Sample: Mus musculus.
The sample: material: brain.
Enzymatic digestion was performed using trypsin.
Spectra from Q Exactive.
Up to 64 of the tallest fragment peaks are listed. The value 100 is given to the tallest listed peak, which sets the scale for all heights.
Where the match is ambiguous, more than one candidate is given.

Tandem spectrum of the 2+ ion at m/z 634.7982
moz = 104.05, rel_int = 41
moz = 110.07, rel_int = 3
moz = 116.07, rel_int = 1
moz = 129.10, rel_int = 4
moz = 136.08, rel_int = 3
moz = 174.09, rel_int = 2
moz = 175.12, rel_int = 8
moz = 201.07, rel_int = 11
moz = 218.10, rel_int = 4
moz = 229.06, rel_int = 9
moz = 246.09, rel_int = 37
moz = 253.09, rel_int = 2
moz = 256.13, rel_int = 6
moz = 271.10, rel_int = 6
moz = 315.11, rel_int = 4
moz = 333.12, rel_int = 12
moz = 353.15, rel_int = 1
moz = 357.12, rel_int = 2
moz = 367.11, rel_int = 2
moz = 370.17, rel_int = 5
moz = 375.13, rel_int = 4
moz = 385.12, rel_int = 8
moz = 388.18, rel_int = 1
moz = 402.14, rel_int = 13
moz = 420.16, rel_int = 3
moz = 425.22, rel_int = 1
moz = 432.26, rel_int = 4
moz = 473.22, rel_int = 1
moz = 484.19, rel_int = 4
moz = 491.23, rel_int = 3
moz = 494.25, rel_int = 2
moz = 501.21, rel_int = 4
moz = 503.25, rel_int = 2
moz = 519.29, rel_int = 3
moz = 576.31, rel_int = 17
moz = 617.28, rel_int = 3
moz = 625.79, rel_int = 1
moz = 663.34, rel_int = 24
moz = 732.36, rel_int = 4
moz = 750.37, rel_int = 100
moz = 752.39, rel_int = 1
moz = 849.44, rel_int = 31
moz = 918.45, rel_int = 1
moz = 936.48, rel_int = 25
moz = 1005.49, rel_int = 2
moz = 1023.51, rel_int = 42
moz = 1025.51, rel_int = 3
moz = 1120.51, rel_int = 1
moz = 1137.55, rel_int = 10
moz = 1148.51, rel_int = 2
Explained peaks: 175.12 is y1; 432.26 is y4; 519.29 is y5; 576.31 is y6; 663.34 is y7; 750.37 is y8; 849.44 is y9; 936.48 is y10; 1023.51 is y11; 1137.55 is y12; 246.09 is b2; 333.12 is b3; 420.16 is b4; 732.36 is y8-H2O; 1005.49 is y11-H2O; 503.25 is y11-H2O^2; 229.06 is b2-NH3; 315.11 is b3-H2O; 402.14 is b4-H2O; 501.21 is b5-H2O; 218.10 is a2; 625.79 is precursor-H2O^2; 104.05 is Imm-M
Proposed sequence: MNSSVSSGSGSLR (confident, 99%)
Mods: none
Chemical formula: C48H85N17O21S
Precursor mass error: -0.6 ppm
Explained intensity: 83%
Cleavages seen: 10 of 12
Protein's organism: Mus musculus
Termini: one end was not made by the enzyme
Residues the ladder does not order: G10-L12